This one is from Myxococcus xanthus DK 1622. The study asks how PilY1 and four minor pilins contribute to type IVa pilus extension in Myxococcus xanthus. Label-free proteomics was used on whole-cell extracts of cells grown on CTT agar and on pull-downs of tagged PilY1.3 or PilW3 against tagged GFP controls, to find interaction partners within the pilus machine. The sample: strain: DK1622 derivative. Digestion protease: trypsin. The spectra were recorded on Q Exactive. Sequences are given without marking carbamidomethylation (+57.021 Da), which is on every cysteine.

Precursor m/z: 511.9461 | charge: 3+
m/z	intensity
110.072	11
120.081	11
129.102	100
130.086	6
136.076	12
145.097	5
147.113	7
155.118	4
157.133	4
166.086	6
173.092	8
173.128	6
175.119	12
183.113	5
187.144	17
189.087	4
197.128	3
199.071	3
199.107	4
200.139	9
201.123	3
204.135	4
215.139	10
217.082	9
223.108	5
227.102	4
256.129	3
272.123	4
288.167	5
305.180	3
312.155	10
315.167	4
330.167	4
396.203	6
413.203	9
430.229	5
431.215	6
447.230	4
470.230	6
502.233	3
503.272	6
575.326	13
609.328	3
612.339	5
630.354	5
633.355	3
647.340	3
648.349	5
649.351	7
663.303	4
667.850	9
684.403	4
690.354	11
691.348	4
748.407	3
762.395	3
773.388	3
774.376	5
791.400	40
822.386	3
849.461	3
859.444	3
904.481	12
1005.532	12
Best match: AKDTLTITDNRTGK (secure, 99%)
Formula: C63H112N20O24
Theoretical neutral mass: 1532.8158 Da
Mass error: +0.4 ppm
Backbone bonds with an ion: 10 of 13
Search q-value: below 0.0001
Protein: Citrate synthase (gltA, Q1D6L0)
Residues: 2-15
Protein's organism: Myxococcus xanthus
Explained peaks:
  129.102 y1-H2O
  791.400 y7
  575.326 y5
  904.481 y8
  1005.532 y9
  690.354 y6
  312.155 internal DTL-H2O
  200.139 b2
  667.850 y12 2+
  147.113 y1
  396.203 y7 2+
  503.272 y9 2+
  431.215 internal DTLT
  130.086 y1-NH3
  774.376 y7-NH3
  612.339 b6-H2O
  288.167 y5 2+
  183.113 b2-NH3
  204.135 y2
  315.167 b3
  330.167 internal DTL
  773.388 y7-H2O
  305.180 y3